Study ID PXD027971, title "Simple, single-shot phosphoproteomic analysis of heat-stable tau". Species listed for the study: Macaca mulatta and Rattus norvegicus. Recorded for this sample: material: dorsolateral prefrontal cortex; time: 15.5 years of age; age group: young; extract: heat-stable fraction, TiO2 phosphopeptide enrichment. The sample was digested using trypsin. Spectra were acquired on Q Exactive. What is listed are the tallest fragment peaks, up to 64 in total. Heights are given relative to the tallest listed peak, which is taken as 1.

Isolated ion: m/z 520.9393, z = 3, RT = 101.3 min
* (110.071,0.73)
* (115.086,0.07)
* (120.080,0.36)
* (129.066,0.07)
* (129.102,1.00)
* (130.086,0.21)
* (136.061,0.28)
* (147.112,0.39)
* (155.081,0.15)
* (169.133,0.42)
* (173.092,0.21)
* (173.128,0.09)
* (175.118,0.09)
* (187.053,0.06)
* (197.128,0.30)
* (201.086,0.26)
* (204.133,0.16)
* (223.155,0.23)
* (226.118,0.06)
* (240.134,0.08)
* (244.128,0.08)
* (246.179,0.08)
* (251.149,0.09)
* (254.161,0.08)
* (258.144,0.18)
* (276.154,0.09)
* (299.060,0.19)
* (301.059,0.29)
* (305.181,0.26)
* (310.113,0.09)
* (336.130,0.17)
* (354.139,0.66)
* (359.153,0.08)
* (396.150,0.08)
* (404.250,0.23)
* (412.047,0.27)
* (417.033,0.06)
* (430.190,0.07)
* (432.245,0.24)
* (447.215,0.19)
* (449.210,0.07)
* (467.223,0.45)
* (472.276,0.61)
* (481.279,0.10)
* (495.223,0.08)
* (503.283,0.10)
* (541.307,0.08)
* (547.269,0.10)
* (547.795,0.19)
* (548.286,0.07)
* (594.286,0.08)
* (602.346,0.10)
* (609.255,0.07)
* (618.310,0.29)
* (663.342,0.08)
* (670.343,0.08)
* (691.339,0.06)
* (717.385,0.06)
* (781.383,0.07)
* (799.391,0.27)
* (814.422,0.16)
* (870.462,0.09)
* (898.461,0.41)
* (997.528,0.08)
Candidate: DTHIPVVEEHVTGK - firm
Monoisotopic mass: 1559.7944 Da
Error: +1.1 ppm
Intensity explained: 48%
Cleavages seen: 11 of 13
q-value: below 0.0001
Source protein: Microtubule-associated protein (EGK_04746, G7N8T0)
Position in protein: 393-406
Observed mass: 1559.796 Da
Explained peaks: immonium H = 110.071, y1-18 = 129.102, y1-17 = 130.086, y1 = 147.112, y2 = 204.133, VTG-18 internal = 240.134, VTG internal = 258.144, y3 = 305.181, b3-18 = 336.130, b3 = 354.139, EEH internal = 396.150, y4 = 404.250, b4-18 = 449.210, b4 = 467.223, y5 = 541.307, y10(2+) = 547.795, b6 = 663.342, y6 = 670.343, PVVEEH internal = 691.339, y7-18 = 781.383, y7 = 799.391, y8 = 898.461, y9 = 997.528